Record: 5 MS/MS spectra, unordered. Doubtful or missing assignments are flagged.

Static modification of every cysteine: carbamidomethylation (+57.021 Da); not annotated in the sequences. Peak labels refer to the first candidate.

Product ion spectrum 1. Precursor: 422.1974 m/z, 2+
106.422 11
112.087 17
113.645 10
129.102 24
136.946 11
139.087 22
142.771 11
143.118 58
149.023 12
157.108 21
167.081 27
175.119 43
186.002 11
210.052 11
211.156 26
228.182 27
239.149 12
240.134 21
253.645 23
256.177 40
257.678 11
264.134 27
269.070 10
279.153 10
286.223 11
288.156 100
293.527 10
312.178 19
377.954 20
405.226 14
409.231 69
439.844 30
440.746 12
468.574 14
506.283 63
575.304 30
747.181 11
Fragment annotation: no ion series assigned
Plausible peptides: unassigned

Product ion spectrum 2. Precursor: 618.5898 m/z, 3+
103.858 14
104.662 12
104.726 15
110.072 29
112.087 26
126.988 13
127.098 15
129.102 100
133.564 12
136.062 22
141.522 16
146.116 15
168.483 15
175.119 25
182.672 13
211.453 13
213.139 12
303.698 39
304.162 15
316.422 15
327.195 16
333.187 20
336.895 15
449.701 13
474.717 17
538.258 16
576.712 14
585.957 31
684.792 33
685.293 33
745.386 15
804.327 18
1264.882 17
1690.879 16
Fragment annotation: no ion series assigned
Plausible peptides: not identified

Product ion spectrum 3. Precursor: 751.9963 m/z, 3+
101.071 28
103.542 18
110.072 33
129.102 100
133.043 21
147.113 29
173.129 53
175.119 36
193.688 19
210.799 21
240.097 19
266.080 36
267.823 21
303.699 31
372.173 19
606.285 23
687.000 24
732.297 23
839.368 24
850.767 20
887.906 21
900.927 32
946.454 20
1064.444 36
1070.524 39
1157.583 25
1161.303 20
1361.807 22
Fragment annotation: no ion series assigned
Plausible peptides: unidentified

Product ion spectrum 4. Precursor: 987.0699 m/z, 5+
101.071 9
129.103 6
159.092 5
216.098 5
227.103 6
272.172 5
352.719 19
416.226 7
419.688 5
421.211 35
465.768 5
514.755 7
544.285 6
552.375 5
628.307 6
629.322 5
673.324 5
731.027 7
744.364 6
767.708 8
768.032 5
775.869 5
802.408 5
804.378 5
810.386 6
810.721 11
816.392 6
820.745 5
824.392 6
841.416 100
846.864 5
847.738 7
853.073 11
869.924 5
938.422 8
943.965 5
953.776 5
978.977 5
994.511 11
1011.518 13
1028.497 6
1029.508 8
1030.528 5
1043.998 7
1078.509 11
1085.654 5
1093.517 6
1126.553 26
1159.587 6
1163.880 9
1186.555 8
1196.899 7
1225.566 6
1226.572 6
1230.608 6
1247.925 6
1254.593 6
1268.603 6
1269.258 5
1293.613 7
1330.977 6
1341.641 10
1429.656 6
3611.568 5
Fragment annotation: no ion series assigned
Plausible peptides: unidentified

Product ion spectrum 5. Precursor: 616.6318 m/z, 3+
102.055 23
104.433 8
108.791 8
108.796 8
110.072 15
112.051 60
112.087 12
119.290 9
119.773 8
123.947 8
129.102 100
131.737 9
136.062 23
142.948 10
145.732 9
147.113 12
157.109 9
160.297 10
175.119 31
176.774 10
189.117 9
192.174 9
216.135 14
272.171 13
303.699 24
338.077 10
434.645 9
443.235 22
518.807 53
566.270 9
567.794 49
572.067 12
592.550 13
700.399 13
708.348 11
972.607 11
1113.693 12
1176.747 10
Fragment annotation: no ion series assigned
Plausible peptides: none found

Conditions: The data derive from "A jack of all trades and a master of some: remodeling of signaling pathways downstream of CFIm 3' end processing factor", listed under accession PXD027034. Species of origin: Homo sapiens. Mass spectrometer used: Q Exactive HF.